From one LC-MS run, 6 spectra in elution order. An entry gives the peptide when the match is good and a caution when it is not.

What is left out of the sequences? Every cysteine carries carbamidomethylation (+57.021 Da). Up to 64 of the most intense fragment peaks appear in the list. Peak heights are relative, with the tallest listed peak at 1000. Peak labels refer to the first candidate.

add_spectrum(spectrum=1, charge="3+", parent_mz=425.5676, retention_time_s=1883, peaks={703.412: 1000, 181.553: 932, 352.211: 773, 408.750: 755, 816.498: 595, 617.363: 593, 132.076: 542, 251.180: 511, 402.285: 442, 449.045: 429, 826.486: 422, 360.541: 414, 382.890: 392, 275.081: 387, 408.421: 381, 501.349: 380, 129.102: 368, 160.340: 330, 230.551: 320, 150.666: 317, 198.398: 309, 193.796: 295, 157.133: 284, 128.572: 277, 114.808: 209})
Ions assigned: 703.412 [y6], 352.211 [y6²⁺], 408.750 [y7²⁺], 816.498 [y7], 251.180 [y4²⁺], 402.285 [y3], 275.081 [b2], 501.349 [y4]
Candidate peptides:
* NCAIISDVKVR	near certain
Chemical formula: C53H95N17O17S
Share of listed intensity explained: 42%

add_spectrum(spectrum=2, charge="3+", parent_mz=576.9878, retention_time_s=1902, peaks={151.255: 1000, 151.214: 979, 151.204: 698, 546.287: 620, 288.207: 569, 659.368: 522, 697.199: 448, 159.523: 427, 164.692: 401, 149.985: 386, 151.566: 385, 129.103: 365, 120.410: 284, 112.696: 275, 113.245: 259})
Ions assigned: 546.287 [y4], 288.207 [y2], 659.368 [y5]
Candidate peptides:
* KAETKLAEAQIEELR	toss-up

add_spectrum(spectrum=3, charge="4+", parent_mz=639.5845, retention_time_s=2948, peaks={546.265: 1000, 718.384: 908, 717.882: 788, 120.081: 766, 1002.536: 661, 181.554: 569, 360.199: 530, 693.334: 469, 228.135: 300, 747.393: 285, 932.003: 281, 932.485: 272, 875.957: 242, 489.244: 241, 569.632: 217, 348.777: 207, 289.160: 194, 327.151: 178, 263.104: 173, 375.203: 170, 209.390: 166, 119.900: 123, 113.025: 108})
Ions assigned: 546.265 [y6], 718.384 [y14²⁺ 13C], 717.882 [y14²⁺], 120.081 [immonium F], 1002.536 [y10], 360.199 [y4], 693.334 [y7], 228.135 [b2], 932.003 [b17²⁺], 489.244 [y5], 289.160 [y3], 375.203 [int(FQV)]
Candidate peptides:
* VQKGNGYFQVPPHTPVIFGEAGGR	very likely
Chemical formula: C117H175N33O32
Share of listed intensity explained: 71%

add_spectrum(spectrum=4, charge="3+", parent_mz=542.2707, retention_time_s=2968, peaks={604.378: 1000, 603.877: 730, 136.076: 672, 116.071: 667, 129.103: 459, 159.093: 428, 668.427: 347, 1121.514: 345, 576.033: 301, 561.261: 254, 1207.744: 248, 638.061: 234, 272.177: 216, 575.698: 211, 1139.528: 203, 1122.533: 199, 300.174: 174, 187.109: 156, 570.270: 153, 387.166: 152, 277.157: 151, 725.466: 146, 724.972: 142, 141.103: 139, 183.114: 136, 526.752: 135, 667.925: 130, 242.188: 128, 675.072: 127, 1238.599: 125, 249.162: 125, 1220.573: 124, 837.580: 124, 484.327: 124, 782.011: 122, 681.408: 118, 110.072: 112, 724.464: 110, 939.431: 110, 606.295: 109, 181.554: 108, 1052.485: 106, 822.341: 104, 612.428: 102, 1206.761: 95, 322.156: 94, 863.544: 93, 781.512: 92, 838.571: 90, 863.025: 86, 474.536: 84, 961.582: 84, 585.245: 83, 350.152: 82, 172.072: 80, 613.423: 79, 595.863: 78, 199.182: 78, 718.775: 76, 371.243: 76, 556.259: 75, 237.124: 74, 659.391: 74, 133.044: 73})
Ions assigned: 116.071 [y1], 159.093 [immonium W], 1121.514 [b10-H2O], 561.261 [b10-H2O²⁺], 272.177 [a2], 1139.528 [b10], 1122.533 [y11-NH3], 300.174 [b2], 187.109 [y2], 570.270 [b10²⁺], 526.752 [b9²⁺], 1238.599 [b11], 1220.573 [b11-H2O], 110.072 [immonium H], 1052.485 [b9]
Candidate peptides:
* LWSVDHGEQSVVTAP	very likely
Chemical formula: C72H109N19O24
Share of listed intensity explained: 29%

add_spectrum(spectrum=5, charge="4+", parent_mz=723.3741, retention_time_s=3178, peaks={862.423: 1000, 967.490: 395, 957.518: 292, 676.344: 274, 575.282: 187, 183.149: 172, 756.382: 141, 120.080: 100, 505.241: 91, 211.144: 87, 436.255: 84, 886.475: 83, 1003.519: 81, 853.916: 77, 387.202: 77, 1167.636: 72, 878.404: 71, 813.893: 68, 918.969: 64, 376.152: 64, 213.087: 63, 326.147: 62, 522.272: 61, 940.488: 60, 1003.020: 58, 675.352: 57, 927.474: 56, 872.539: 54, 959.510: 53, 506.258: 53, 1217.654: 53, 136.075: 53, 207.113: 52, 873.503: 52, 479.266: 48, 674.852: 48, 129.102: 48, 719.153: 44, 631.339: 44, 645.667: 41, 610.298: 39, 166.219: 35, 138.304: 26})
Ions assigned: 862.423 [y14²⁺], 967.490 [y16²⁺], 957.518 [b11], 676.344 [b8], 575.282 [y14³⁺], 183.149 [int(PL-CO)], 756.382 [y12²⁺], 505.241 [b6-NH3], 211.144 [int(PL)], 436.255 [int(PGPLA)], 886.475 [b10], 1003.519 [y17²⁺ 13C], 853.916 [y14-NH3²⁺], 1167.636 [b13], 813.893 [y13²⁺], 918.969 [y15²⁺], 376.152 [int(PDY)], 213.087 [int(PD)], 326.147 [b4], 522.272 [b6], 940.488 [b11-NH3], 1003.020 [y17²⁺], 675.352 [y11²⁺ 13C], 872.539 [y7], 1217.654 [y10], 136.075 [immonium Y], 674.852 [y11²⁺]
Candidate peptides:
* GPGNPVPGPLAPLPDYMSEEKLQEKAR	very likely
Chemical formula: C128H204N34O40S
Share of listed intensity explained: 82%

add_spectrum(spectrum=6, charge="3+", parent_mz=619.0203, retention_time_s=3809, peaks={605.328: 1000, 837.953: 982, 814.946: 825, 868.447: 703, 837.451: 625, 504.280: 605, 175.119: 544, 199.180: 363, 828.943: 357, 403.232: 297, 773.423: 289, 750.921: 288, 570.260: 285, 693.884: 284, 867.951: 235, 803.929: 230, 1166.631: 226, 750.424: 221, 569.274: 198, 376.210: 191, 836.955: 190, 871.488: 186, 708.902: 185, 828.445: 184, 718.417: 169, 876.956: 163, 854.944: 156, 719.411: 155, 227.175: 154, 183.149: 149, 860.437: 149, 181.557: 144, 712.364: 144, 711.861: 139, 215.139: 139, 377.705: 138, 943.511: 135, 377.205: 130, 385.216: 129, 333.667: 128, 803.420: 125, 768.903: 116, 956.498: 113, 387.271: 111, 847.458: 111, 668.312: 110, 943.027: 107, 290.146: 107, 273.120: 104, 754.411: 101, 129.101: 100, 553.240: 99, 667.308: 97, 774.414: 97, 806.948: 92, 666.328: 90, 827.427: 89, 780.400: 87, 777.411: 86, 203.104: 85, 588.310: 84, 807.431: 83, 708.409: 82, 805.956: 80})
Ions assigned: 814.946 [y13²⁺], 175.119 [y1], 199.180 [a2], 750.921 [y12²⁺ 13C], 693.884 [y11²⁺], 750.424 [y12²⁺], 871.488 [y14²⁺], 227.175 [b2], 387.271 [y3]
Candidate peptides:
* LLEIVERQLQMDVIR	very likely
Chemical formula: C81H143N23O24S
Share of listed intensity explained: 21%
Likely interfering peptide: QQKSDPIQEIRDLAEITTLDR (4+, m/z 618.08): 290.146 [y2], 403.232 [y3], 504.280 [y4], 605.328 [y5], 847.458 [y7]

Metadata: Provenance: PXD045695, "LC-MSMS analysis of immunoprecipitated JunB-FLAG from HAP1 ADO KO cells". Organism of origin: Homo sapiens. The study asks whether N-terminal cysteine proteins are acetylated by NatA or oxidised by the oxygen-sensing enzyme ADO. Here, FLAG-tagged JunB was immunoprecipitated from ADO knockout HAP1 cells treated with control siRNA or siRNA against NAA10 or NAA20, with two biological replicates each. The JunB N-terminal acetylation status was then determined by LC-MS/MS. Proteins were cut into peptides with trypsin. Mass spectrometer Orbitrap Eclipse, fragmentation HCD.